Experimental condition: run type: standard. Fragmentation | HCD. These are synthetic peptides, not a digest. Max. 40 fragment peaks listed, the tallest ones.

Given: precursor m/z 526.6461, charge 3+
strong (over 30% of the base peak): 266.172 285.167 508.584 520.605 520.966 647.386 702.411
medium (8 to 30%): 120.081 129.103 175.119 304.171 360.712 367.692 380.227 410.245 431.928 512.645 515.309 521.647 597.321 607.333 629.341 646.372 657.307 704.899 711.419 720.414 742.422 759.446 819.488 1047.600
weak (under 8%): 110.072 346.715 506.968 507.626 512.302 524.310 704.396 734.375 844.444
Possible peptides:
* AGRPPQLVLDLSRR (very strong)
Mods: none
Monoisotopic mass: 1576.9162 Da
Error: +0.2 ppm
Matched peaks: 175.119 = y1 | 266.172 = y4²⁺ | 285.167 = b3 | 304.171 = b6²⁺ | 360.712 = b7²⁺ | 380.227 = y6²⁺ | 410.245 = b8²⁺ | 431.928 = y11³⁺ | 520.966 = precursor-NH3³⁺ | 524.310 = b10²⁺ | 607.333 = b6 | 629.341 = y5-NH3 | 646.372 = y5 | 647.386 = y11²⁺ | 702.411 = b13²⁺ | 720.414 = b7 | 742.422 = y6-NH3 | 759.446 = y6 | 819.488 = b8 | 1047.600 = b10